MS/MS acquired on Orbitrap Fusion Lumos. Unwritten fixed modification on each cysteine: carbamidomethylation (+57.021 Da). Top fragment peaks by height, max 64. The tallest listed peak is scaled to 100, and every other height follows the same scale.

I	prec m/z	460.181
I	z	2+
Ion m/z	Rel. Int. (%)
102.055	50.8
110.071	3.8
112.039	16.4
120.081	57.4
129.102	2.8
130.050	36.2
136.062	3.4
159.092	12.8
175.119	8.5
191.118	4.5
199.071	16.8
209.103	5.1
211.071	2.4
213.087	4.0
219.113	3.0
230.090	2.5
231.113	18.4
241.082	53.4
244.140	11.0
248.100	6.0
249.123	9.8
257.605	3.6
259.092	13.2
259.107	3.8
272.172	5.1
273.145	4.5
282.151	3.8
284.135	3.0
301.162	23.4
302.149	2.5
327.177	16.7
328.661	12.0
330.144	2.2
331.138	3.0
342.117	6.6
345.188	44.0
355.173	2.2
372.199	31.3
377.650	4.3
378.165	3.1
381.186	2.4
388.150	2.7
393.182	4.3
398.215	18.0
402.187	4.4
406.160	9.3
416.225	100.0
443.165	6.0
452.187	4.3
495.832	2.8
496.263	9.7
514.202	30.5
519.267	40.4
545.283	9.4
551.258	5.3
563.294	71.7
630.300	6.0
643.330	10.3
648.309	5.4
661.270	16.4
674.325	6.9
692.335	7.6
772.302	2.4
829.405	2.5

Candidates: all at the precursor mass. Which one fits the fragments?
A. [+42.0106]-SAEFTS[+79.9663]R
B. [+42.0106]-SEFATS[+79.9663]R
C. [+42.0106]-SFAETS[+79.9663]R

Final answer: B, [+42.0106]-SEFATS[+79.9663]R. Matched b and y ions: 4 for A, 10 for B and 4 for C.

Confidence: very high
Annotated peaks: y4-H3PO4 at 416.225 | y5-H3PO4 at 563.294 | F immonium at 120.081 | b2-H2O at 241.082 | a1 at 102.055 | y3-H3PO4 at 345.188 | b1 at 130.050 | y4 at 514.202 | y5 at 661.270 | b2 at 259.092 | y2-H3PO4 at 244.140 | b3 at 406.160 | y1 at 175.119 | y6-H3PO4 at 692.335 | y2 at 342.117 | y3 at 443.165 | internal FA-CO at 191.118 | y5-H3PO4++ at 282.151 | y4++ at 257.605 | a3 at 378.165 | y5++ at 331.138 | internal FA at 219.113 | b3-H2O at 388.150 | y6-H2O at 772.302